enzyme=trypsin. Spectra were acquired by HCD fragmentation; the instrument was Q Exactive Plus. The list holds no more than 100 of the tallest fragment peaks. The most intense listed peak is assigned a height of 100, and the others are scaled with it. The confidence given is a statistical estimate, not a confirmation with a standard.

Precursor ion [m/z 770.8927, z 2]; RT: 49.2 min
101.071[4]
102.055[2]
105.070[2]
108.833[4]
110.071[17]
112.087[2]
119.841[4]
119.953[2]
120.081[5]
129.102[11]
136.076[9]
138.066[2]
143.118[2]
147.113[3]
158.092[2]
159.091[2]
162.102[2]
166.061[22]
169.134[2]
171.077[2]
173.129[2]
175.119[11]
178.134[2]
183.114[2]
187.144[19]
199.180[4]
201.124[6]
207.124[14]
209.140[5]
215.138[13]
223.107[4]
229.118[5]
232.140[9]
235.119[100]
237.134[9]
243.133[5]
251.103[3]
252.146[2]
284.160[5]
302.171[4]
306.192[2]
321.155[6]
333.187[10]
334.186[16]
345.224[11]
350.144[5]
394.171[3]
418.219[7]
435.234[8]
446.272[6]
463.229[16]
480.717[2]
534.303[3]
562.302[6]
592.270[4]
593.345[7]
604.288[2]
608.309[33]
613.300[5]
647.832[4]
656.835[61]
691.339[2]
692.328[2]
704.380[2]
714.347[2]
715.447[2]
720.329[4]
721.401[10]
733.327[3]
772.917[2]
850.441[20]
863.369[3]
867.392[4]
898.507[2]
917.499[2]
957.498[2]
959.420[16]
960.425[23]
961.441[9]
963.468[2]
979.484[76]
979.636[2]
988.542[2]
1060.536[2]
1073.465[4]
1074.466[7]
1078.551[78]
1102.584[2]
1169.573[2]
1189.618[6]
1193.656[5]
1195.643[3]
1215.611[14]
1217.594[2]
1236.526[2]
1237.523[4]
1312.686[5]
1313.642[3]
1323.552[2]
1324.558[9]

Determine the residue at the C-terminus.
Arginine, written R.

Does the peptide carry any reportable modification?
No modifications to list.

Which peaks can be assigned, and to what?
101.071 (imm. Q) | 102.055 (imm. E) | 110.071 (imm. H) | 112.087 (imm. R-NH3) | 120.081 (imm. F) | 158.092 (y1-NH3) | 175.119 (y1) | 187.144 (internal LT-CO) | 201.124 (a2) | 207.124 (internal PH-CO) | 209.140 (internal HV-CO) | 215.138 (internal LT) | 229.118 (b2) | 232.140 (y2) | 235.119 (internal PH) | 237.134 (internal HV) | 333.187 (y3) | 334.186 (internal PHV) | 350.144 (internal DPH) | 435.234 (a4) | 446.272 (y4) | 463.229 (b4) | 534.303 (a5) | 562.302 (b5) | 592.270 (internal PHVEE) | 593.345 (y5) | 608.309 (y10++) | 647.832 (y11-H2O++) | 656.835 (y11++) | 691.339 (b6) | 704.380 (y6-NH3) | 714.347 (y12++) | 720.329 (internal PHVEEQ) | 721.401 (y6) | 850.441 (y7) | 979.484 (y8) | 1060.536 (y9-H2O) | 1078.551 (y9) | 1215.611 (y10)

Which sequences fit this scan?
IDPHVEEQFLTGR [confident, 99%]

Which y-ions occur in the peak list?
y1, y2, y3, y4, y5, y6, y7, y8, y9, y10, y11 and y12.

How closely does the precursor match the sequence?
The m/z calculates to 770.8914, so the error is +1.7 ppm.

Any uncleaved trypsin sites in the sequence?
No missed cleavages.